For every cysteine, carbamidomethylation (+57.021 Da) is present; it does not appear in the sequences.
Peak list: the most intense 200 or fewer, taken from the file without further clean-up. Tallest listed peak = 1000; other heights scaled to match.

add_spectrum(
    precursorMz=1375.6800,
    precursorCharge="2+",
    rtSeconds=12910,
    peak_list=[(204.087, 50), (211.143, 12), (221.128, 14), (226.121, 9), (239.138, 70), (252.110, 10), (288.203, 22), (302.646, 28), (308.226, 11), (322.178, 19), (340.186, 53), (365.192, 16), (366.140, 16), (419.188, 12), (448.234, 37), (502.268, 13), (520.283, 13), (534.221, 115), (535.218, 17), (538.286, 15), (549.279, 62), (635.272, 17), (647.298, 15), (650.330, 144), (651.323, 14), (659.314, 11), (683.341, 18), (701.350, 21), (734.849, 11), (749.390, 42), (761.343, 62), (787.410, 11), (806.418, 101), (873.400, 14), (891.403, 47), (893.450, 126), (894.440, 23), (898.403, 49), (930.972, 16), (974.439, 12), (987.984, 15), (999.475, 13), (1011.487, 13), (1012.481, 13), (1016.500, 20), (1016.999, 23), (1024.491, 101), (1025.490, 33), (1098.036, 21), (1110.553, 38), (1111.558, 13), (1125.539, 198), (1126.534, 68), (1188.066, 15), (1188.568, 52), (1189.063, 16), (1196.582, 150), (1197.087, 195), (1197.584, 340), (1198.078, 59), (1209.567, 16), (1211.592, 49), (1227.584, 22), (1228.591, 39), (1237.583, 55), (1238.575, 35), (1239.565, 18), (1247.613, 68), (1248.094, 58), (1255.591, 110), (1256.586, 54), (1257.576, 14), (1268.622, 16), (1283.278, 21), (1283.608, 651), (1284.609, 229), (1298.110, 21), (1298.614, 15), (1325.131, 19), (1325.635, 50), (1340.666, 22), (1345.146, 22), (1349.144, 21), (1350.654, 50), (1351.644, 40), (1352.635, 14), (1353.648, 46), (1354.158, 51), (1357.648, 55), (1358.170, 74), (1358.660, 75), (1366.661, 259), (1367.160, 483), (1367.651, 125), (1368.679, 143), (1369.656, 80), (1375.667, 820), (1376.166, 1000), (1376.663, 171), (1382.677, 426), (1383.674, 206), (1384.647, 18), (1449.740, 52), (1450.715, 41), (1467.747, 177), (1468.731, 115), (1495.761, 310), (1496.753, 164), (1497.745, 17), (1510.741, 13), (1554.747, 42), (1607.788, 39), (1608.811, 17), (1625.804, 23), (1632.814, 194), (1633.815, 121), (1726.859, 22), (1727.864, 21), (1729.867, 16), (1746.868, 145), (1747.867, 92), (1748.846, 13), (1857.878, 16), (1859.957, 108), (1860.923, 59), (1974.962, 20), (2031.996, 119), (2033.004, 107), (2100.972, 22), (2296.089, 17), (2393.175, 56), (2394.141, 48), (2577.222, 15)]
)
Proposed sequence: (ac)-LTTPTYGDLNHLVSATMSGVTTCLR
Estimated confidence: 0.99
Modified residues: acetylation on the N-terminus
Formula: C117H192N32O40S2
Mass error: +1.4 ppm
Precursor neutral mass: 2749.345 Da
Residues the ladder does not order: L24-R25
Annotation: b2-H2O = 239.138, int(NH) = 252.110, y2 = 288.203, b3-H2O = 340.186, int(LNH) = 365.192, y3 = 448.234, int(PTYGD) = 534.221, b5-H2O = 538.286, y4 = 549.279, y5 = 650.330, b6-H2O = 701.350, y6 = 749.390, y7 = 806.418, b8-H2O = 873.400, b8 = 891.403, y8 = 893.450, y18^2 = 987.984, y19^2 = 1016.500, y19^2 isotope = 1016.999, y9 = 1024.491, y9 isotope = 1025.490, y20^2 = 1098.036, y10 = 1125.539, y10 isotope = 1126.534, y22-H2O^2 = 1188.066, y22-NH3^2 = 1188.568, y22-NH3^2 isotope = 1189.063, y11 = 1196.582, b11-H2O = 1237.583, y23^2 = 1247.613, b11 = 1255.591, b11 isotope = 1256.586, y12 = 1283.608, y12 isotope = 1284.609, y24^2 = 1298.110, y24^2 isotope = 1298.614, b12-H2O = 1350.654, precursor-H2O^2 = 1366.661, precursor-NH3^2 = 1367.160, precursor-NH3^2 isotope = 1367.651, b12 = 1368.679, y13 = 1382.677, y13 isotope = 1383.674, b13-H2O = 1449.740, b13-NH3 = 1450.715, b13 = 1467.747, y14 = 1495.761, y14 isotope = 1496.753, y14 2nd isotope = 1497.745, b15-H2O = 1607.788, b15-NH3 = 1608.811, b15 = 1625.804, y15 = 1632.814, y15 isotope = 1633.815, b16 = 1726.859, b16 isotope = 1727.864, y16 = 1746.868, y16 isotope = 1747.867, b17 = 1857.878, y17 = 1859.957, y18 = 1974.962, y19 = 2031.996, y19 isotope = 2033.004, y21 = 2296.089, y22 = 2393.175, y24-H2O = 2577.222

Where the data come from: The sample was taken from Homo sapiens. Sample conditions: strain: OVISE; material: cultured cells; genotype: ARID1A mutant with tet-inducible wild-type ARID1A; treatment: doxycycline (ARID1A induction); dose: 1 µg/ml; time: 96 h; medium: RPMI 1640 with 10% fetal calf serum. The peptides result from digestion with trypsin. Method used for fragmentation: HCD.